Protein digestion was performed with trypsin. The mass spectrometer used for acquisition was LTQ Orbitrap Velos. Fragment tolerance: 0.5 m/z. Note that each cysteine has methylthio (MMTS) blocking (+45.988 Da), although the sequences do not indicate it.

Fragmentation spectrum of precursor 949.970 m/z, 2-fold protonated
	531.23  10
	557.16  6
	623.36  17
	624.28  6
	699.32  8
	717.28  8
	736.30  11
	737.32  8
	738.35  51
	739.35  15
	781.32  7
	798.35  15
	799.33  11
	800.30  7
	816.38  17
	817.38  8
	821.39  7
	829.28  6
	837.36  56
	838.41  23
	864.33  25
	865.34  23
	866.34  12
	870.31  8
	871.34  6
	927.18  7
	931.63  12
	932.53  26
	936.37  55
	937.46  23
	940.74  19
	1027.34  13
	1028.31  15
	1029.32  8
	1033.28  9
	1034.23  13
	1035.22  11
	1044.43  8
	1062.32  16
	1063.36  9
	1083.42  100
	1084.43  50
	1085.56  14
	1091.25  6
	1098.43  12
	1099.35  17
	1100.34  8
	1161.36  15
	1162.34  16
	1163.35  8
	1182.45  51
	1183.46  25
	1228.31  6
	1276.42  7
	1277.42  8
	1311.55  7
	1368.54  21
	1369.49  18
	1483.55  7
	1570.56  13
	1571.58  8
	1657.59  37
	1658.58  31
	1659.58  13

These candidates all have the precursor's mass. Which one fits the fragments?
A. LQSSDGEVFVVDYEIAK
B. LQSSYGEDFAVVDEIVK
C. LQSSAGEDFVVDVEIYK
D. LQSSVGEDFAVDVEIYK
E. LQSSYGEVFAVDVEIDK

Answer: A
b and y ions with a match: 18 for A, 6 for B, 6 for C, 9 for D and 7 for E.

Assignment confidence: 99%
Ion assignments: 623.36 [y5], 738.35 [y6], 837.36 [y7], 936.37 [y8], 1083.42 [y9], 1182.45 [y10], 1311.55 [y11], 1368.54 [y12], 1483.55 [y13], 1570.56 [y14], 1657.59 [y15], 829.28 [y15^2], 531.23 [b5], 717.28 [b7], 816.38 [b8], 1062.32 [b10], 1161.36 [b11], 1276.42 [b12], 699.32 [b7-H2O], 798.35 [b8-H2O], 1044.43 [b10-H2O], 940.74 [precursor-H2O^2], 624.28 [y5+i], 739.35 [y6+i], 817.38 [b8+i], 838.41 [y7+i], 937.46 [y8+i], 1063.36 [b10+i], 1084.43 [y9+i], 1183.46 [y10+i], 1369.49 [y12+i], 1571.58 [y14+i], 1658.58 [y15+i]